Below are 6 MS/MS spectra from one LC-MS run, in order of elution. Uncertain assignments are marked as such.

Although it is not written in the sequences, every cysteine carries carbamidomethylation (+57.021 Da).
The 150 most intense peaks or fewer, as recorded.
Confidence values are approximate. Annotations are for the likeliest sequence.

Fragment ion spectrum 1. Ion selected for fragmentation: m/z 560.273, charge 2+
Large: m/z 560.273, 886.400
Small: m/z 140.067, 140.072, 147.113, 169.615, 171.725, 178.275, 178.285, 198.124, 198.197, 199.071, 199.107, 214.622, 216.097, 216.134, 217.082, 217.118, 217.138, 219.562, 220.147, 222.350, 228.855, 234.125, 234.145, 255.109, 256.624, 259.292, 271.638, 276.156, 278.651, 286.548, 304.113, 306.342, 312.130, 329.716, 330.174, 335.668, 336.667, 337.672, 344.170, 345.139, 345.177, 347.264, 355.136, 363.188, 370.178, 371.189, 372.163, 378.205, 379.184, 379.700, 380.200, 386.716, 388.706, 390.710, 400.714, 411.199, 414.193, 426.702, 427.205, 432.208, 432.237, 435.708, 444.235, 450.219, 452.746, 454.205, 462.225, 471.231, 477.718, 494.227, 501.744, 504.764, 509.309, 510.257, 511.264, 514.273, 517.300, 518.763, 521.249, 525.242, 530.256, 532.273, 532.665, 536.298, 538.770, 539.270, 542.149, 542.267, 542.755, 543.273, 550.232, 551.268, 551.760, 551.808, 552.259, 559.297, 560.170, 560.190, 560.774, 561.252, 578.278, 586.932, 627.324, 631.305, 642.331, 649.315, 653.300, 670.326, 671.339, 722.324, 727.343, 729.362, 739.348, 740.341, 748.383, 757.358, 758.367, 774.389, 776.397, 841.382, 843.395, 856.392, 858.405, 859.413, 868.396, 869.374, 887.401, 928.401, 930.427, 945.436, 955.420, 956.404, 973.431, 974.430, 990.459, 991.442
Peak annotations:
147.113,y1 +K
234.145,y2 +S
363.188,y3 +E
450.219,y4 +S
578.278,y5 +Q
649.315,y6 +A
748.383,y7 +V
452.746,y8(2+) +R
510.257,y9(2+) +D
372.163,b3 +[+43.0058]-GDR
471.231,b4 +V
542.267,b5 +A
271.638,b5(2+)
670.326,b6 +Q
335.668,b6(2+)
757.358,b7 +S
379.184,b7(2+)
886.400,b8 +E
973.431,b9 +S
216.134,y2-18
217.118,y2-17
345.177,y3-18
432.208,y4-18
631.305,y6-18
444.235,y8-17(2+)
501.744,y9-17(2+)
355.136,b3-17
454.205,b4-17
525.242,b5-17
653.300,b6-17
739.348,b7-18
370.178,b7-18(2+)
868.396,b8-18
869.374,b8-17
955.420,b9-18
956.404,b9-17
344.170,a3
514.273,a5
642.331,a6
729.362,a7
858.405,a8
945.436,a9
551.268,precursor-18(2+)
551.760,precursor-17(2+)
560.273,precursor(2+)
199.071,int(SE-18)
216.097,int(QS)
217.082,int(SE)
304.113,int(SES)
345.139,int(QSE)
217.138,y2-18 M+1
543.273,b5 M+1
552.259,precursor-17(2+) M+1
560.774,precursor(2+) M+1
758.367,b7 M+1
859.413,a8 M+1
887.401,b8 M+1
974.430,b9 M+1
Call: [+43.0058]-GDRVAQSESK
Reliability: 0.90
Modifications: carbamylation on the N-terminus
Explained intensity: 85%
Backbone bonds with an ion: 9 of 9
Residues the ladder does not order: none

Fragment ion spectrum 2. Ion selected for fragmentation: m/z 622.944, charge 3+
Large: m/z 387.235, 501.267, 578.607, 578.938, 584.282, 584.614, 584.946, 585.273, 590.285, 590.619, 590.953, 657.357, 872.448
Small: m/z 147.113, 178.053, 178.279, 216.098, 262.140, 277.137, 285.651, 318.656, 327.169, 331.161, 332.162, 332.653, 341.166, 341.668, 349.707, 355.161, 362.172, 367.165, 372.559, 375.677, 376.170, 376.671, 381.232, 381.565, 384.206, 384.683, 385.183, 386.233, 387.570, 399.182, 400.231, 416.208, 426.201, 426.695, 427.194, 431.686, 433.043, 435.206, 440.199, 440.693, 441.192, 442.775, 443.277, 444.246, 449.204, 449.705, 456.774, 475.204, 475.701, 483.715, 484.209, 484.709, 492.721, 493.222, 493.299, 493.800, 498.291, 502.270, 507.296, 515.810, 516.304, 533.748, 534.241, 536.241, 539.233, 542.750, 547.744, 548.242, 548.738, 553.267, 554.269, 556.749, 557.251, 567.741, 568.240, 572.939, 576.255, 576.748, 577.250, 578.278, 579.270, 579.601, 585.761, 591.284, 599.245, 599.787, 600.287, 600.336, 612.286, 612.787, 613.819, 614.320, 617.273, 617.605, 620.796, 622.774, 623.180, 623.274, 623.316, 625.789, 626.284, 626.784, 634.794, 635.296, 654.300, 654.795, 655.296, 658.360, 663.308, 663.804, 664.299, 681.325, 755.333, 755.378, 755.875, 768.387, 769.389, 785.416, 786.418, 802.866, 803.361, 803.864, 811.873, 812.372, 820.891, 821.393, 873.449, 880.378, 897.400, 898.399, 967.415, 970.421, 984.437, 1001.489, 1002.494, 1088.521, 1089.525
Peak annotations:
147.113,y1 +K
262.140,y2 +D
599.245,y5 +GLS[+79.9663]
755.333,y7 +GV
970.421,y9 +SQ
416.208,b3 +QMR
553.267,b4 +H
277.137,b4(2+)
681.325,b5 +Q
341.166,b5(2+)
384.683,b6(2+) +S
897.400,b7 +E
449.204,b7(2+)
984.437,b8 +S
492.721,b8(2+)
556.749,b9(2+) +Q
634.794,b11(2+) +GV
663.308,b12(2+) +G
331.161,y3-98
444.246,y4-98
501.267,y5-98
600.336,y6-98
657.357,y7-98
785.416,y8-98
872.448,y9-98
1001.489,y10-98
1088.521,y11-98
755.378,y14-98(2+)
820.891,y15-98(2+)
399.182,b3-17
536.241,b4-17
664.299,b5-17
332.653,b5-17(2+)
375.677,b6-18(2+)
376.170,b6-17(2+)
880.378,b7-17
440.199,b7-18(2+)
440.693,b7-17(2+)
483.715,b8-18(2+)
484.209,b8-17(2+)
547.744,b9-18(2+)
548.242,b9-17(2+)
576.255,b10-18(2+)
576.748,b10-17(2+)
625.789,b11-18(2+)
626.284,b11-17(2+)
654.300,b12-18(2+)
654.795,b12-17(2+)
811.873,b15-98(2+)
590.285,precursor-98(3+)
617.273,precursor-17(3+)
216.098,int(QS)
332.162,y3-98 M+1
341.668,b5(2+) M+1
376.671,b6-17(2+) M+1
385.183,b6(2+) M+1
441.192,b7-17(2+) M+1
449.705,b7(2+) M+1
484.709,b8-17(2+) M+1
493.222,b8(2+) M+1
502.270,y5-98 M+1
548.738,b9-17(2+) M+1
554.269,b4 M+1
557.251,b9(2+) M+1
577.250,b10-17(2+) M+1
590.619,precursor-98(3+) M+1
590.953,precursor-98(3+) M+2
591.284,precursor-98(3+) M+3
617.605,precursor-17(3+) M+1
626.784,b11-17(2+) M+1
635.296,b11(2+) M+1
655.296,b12-17(2+) M+1
658.360,y7-98 M+1
663.804,b12(2+) M+1
786.418,y8-98 M+1
812.372,b15-98(2+) M+1
821.393,y15-98(2+) M+1
873.449,y9-98 M+1
898.399,b7 M+1
1002.494,y10-98 M+1
1089.525,y11-98 M+1
Call: QMRHQSESQGVGLS[+79.9663]DK
Reliability: 0.98
Modifications: phosphorylation on S14
Explained intensity: 55%
Backbone bonds with an ion: 11 of 15
Residues the ladder does not order: Q1-R3, G10-V11, L13-S14

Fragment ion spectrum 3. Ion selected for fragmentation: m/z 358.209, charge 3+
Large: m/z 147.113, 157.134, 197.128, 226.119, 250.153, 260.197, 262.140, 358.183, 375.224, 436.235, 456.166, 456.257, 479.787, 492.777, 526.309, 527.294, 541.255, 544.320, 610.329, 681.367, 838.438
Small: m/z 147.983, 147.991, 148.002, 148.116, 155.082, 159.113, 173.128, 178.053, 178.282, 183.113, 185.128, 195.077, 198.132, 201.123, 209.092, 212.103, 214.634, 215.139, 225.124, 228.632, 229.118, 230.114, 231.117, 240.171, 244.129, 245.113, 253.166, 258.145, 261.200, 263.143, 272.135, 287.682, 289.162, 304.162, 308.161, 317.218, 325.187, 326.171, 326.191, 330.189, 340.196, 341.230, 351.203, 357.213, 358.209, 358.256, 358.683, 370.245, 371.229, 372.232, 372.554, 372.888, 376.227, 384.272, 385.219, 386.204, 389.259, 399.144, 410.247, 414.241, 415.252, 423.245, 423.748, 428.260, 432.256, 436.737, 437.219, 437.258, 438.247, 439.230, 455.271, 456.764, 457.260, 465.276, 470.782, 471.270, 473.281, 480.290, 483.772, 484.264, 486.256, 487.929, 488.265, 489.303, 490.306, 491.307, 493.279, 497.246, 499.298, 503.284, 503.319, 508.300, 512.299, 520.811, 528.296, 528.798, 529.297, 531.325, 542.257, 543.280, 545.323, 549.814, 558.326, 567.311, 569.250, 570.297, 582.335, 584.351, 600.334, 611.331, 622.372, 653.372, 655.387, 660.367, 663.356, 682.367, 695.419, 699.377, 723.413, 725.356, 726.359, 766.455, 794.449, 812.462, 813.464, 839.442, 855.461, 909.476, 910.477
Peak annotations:
147.113,y1 +K
262.140,y2 +D
375.224,y3 +L
503.319,y4 +K
287.682,y5(2+) +A
423.245,y7(2+) +RD
479.787,y8(2+) +L
570.297,b5
244.129,y2-18
245.113,y2-17
357.213,y3-18
414.241,y7-18(2+)
470.782,y8-18(2+)
471.270,y8-17(2+)
681.367,b6-17
794.449,b7-17
909.476,b8-17
358.209,precursor(3+)
385.219,int(LRD)
456.257,int(LRDA)
263.143,y2 M+1
376.227,y3 M+1
423.748,y7(2+) M+1
457.260,int(LRDA) M+1
480.290,y8(2+) M+1
682.367,b6-17 M+1
910.477,b8-17 M+1
Call: [+43.0058]-ALRDAKLDK
Reliability: 0.85
Modifications: carbamylation on the N-terminus
Explained intensity: 29%
Backbone bonds with an ion: 7 of 8
Residues the ladder does not order: R3-D4

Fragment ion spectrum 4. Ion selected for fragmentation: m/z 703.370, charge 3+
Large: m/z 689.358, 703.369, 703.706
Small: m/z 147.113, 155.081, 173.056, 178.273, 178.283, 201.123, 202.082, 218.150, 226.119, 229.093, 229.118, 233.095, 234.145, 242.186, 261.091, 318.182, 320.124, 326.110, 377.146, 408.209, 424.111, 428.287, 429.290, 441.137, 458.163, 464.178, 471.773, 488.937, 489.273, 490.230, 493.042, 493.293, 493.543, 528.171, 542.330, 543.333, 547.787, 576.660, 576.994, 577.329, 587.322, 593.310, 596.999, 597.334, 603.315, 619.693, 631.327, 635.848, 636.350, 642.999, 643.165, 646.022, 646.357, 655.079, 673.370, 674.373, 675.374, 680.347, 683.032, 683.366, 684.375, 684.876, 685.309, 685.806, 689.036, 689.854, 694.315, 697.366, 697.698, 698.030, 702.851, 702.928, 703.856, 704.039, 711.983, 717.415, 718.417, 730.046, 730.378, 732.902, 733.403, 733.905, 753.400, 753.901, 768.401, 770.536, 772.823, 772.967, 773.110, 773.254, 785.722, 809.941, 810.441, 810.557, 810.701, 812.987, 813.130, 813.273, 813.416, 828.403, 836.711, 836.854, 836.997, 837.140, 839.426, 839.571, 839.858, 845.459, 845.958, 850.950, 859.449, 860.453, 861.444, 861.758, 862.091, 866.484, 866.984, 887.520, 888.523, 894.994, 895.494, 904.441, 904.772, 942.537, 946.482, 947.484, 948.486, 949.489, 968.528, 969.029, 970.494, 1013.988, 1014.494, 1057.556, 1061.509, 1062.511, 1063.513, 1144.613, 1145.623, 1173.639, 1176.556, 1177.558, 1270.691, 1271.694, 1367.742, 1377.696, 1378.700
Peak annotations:
147.113,y1 +K
234.145,y2 +S
408.209,y4 +SS
1377.696,y14
689.358,y14(2+)
753.400,y15(2+) +K
809.941,y16(2+) +L
866.484,y17(2+) +L
894.994,y18(2+) +G
596.999,y18(3+)
968.528,y19(2+) +F
646.022,y19(3+)
173.056,b1 +[+43.0058]-E
320.124,b2 +F
377.146,b3 +G
490.230,b4 +L
603.315,b5 +L
850.950,b16(2+)
680.347,y14-18(2+)
697.366,precursor-18(3+)
697.698,precursor-17(3+)
703.369,precursor(3+)
318.182,int(FGL)
597.334,y18(3+) M+1
646.357,y19(3+) M+1
689.854,y14(2+) M+1
698.030,precursor-17(3+) M+1
703.706,precursor(3+) M+1
704.039,precursor(3+) M+2
753.901,y15(2+) M+1
810.441,y16(2+) M+1
866.984,y17(2+) M+1
895.494,y18(2+) M+1
969.029,y19(2+) M+1
1378.700,y14 M+1
Call: [+43.0058]-EFGLLKPTSARSGLAESSSK
Reliability: 0.40

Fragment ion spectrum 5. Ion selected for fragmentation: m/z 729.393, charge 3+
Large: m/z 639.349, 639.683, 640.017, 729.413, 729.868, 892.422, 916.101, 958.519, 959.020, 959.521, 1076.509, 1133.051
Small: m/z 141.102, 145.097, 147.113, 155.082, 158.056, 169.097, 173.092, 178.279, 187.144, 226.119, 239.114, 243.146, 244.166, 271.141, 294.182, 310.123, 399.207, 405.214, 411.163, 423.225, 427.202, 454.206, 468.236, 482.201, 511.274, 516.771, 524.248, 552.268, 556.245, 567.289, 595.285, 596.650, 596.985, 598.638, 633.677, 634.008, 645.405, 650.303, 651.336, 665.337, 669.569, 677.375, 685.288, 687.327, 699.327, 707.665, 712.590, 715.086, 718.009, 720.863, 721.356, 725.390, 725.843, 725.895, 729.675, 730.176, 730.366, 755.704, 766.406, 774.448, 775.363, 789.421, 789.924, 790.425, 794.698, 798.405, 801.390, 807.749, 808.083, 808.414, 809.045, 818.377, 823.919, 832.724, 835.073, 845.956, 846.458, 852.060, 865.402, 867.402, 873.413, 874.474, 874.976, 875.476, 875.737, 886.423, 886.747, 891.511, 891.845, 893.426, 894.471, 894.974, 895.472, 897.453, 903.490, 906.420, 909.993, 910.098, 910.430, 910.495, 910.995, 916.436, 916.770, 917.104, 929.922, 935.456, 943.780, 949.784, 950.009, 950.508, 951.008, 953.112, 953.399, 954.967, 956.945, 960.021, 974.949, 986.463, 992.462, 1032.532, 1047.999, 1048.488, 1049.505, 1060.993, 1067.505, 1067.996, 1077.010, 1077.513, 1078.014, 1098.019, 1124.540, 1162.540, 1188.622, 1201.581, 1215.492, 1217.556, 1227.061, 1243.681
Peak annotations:
147.113,y1 +K
725.390,y12(2+)
789.421,y13(2+) +Q
845.956,y14(2+) +L
874.474,y15(2+) +G
909.993,y16(2+) +A
958.519,y17(2+) +P
639.349,y17(3+)
158.056,b1 +[+43.0058]-N
271.141,b2 +I
950.009,y17-17(2+)
243.146,a2
639.683,y17(3+) M+1
640.017,y17(3+) M+2
725.895,y12(2+) M+1
789.924,y13(2+) M+1
790.425,y13(2+) M+2
846.458,y14(2+) M+1
874.976,y15(2+) M+1
875.476,y15(2+) M+2
910.495,y16(2+) M+1
910.995,y16(2+) M+2
950.508,y17-17(2+) M+1
951.008,y17-17(2+) M+2
959.020,y17(2+) M+1
959.521,y17(2+) M+2
960.021,y17(2+) M+3
Call: [+43.0058]-NIPAGLQSMNQALQRRFAK
Reliability: 0.40

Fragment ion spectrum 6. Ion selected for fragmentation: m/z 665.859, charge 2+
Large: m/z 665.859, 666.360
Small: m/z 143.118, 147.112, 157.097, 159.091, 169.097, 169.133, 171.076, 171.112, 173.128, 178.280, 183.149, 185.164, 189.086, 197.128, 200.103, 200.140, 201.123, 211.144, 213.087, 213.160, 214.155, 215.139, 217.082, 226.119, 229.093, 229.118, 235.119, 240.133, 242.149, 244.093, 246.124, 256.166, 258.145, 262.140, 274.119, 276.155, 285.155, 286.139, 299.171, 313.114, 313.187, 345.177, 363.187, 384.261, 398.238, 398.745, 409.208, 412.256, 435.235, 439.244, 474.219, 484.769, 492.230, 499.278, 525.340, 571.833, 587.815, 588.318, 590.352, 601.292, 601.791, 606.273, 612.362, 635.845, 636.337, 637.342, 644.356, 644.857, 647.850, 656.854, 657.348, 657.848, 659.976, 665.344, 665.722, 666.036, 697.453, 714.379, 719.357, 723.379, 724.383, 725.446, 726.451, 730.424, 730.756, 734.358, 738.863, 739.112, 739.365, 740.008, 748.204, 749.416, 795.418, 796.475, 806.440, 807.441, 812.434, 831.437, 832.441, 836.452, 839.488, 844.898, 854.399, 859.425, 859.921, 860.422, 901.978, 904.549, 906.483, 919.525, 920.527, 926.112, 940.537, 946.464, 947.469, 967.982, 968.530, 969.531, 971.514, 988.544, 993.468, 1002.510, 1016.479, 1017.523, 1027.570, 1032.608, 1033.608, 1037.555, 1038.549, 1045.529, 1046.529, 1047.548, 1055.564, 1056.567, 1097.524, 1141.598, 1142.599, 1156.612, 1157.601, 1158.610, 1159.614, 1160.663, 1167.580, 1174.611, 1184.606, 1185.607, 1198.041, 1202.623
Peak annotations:
147.112,y1 +K
276.155,y2 +E
363.187,y3 +S
492.230,y4 +E
606.273,y5 +N
719.357,y6 +L
832.441,y7 +L
988.544,y8 +R
1174.611,y9 +W
587.815,y9(2+)
157.097,b1 +[+43.0058]-L
499.278,b3 +WR
612.362,b4 +L
725.446,b5 +L
839.488,b6 +N
968.530,b7 +E
484.769,b7(2+)
1055.564,b8 +S
1184.606,b9 +E
258.145,y2-18
345.177,y3-18
474.219,y4-18
971.514,y8-17
1156.612,y9-18
1037.555,b8-18
1167.580,b9-17
697.453,a5
940.537,a7
1027.570,a8
656.854,precursor-18(2+)
657.348,precursor-17(2+)
665.859,precursor(2+)
189.086,int(ES-28)
217.082,int(ES)
244.093,int(NE)
159.091,imm(W)
588.318,y9(2+) M+1
657.848,precursor-17(2+) M+1
666.360,precursor(2+) M+1
726.451,b5 M+1
969.531,b7 M+1
1038.549,b8-18 M+1
1056.567,b8 M+1
1185.607,b9 M+1
Call: [+43.0058]-LWRLLNESEK
Reliability: 0.90
Modifications: carbamylation on the N-terminus
Explained intensity: 68%
Backbone bonds with an ion: 9 of 9
Residues the ladder does not order: none

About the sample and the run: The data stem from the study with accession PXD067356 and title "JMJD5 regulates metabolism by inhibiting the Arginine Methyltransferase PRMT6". Organisms in this study: Homo sapiens and Mus musculus. The sample: genotype: JMJD5 catalytically dead mutant. The protein sample was treated with trypsin for digestion. The instrument in this experiment was Orbitrap Fusion Lumos; ions were fragmented by HCD.